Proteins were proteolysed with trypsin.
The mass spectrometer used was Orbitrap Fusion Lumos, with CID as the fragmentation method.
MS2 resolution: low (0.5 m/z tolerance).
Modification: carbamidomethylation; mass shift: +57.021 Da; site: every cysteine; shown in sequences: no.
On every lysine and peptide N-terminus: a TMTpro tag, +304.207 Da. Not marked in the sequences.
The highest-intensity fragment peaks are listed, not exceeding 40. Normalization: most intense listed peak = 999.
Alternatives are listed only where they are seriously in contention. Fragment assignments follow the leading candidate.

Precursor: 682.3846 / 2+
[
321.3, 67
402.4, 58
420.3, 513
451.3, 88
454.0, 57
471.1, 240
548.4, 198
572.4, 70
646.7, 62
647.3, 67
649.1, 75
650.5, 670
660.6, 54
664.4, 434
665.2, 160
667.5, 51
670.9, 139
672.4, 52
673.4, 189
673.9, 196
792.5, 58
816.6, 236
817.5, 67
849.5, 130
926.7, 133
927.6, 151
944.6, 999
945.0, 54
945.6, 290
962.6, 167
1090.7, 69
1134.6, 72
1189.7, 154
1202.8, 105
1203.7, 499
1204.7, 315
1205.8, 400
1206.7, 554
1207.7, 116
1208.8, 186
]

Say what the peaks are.
- 402.4: y3
- 420.3: b1
- 548.4: b2
- 572.4: y5
- 673.4: parent-H2O(2+)
- 792.5: b4
- 816.6: y7
- 817.5: y7 13C
- 849.5: b5
- 927.6: y8-NH3
- 944.6: y8
- 962.6: b6
- 1090.7: b7
- 1189.7: b8

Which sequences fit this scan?
DQPFGIQVR
ID confidence: near certain, 99%

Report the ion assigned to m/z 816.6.
m/z 816.6 is assigned as y7, that is, the last 7 residues (PFGIQVR), charge 1+.

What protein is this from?
Corepressor interacting with RBPJ 1 (CIR1, Q86X95), residues 116 to 124.